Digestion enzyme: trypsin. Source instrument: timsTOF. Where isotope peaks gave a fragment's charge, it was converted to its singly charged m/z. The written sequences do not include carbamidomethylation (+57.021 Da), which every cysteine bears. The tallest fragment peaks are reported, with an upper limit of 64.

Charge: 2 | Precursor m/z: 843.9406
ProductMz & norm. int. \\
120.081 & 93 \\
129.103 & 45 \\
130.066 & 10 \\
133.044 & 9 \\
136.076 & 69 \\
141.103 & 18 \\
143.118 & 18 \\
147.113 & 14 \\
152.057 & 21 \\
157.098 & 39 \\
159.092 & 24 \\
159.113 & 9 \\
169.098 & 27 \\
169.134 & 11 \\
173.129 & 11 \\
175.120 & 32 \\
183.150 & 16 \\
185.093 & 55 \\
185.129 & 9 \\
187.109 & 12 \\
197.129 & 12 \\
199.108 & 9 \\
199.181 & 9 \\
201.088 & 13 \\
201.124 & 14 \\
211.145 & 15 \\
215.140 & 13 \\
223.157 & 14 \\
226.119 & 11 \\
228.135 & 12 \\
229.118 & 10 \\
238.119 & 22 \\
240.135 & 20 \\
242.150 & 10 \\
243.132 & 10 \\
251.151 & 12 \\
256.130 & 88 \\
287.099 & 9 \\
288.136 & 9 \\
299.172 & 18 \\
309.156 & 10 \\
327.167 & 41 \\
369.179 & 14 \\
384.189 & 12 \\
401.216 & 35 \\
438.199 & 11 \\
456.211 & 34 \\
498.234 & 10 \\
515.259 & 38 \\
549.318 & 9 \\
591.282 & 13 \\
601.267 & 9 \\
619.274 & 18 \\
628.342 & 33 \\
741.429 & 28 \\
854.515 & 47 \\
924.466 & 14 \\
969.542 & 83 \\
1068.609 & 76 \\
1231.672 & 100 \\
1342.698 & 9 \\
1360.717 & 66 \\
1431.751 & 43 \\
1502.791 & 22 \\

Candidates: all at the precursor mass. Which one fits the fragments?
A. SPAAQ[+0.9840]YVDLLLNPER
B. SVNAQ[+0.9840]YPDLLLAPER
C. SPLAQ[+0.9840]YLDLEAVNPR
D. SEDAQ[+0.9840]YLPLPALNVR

A, that is, SPAAQ[+0.9840]YVDLLLNPER.

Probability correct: 99%
Matched peaks: 175.120 [y1 +R], 401.216 [y3 +PE], 515.259 [y4 +N], 628.342 [y5 +L], 741.429 [y6 +L], 854.515 [y7 +L], 969.542 [y8 +D], 1068.609 [y9 +V], 1231.672 [y10 +Y], 1360.717 [y11 +Q[+0.9840]], 1431.751 [y12 +A], 1502.791 [y13 +A], 185.093 [b2 +SP], 256.130 [b3 +A], 327.167 [b4 +A], 456.211 [b5 +Q[+0.9840]], 619.274 [b6 +Y], 384.189 [y3-NH3], 498.234 [y4-NH3], 1342.698 [y11-H2O], 238.119 [b3-H2O], 309.156 [b4-H2O], 438.199 [b5-H2O], 601.267 [b6-H2O], 157.098 [a2], 228.135 [a3], 299.172 [a4], 591.282 [a6], 141.103 [internal-PA-CO], 169.098 [internal-PA], 201.088 [internal-AQ[+0.9840]], 201.124 [internal-DL-CO], 229.118 [internal-DL], 240.135 [internal-PAA], 369.179 [internal-PAAQ[+0.9840]], 136.076 [imm Y]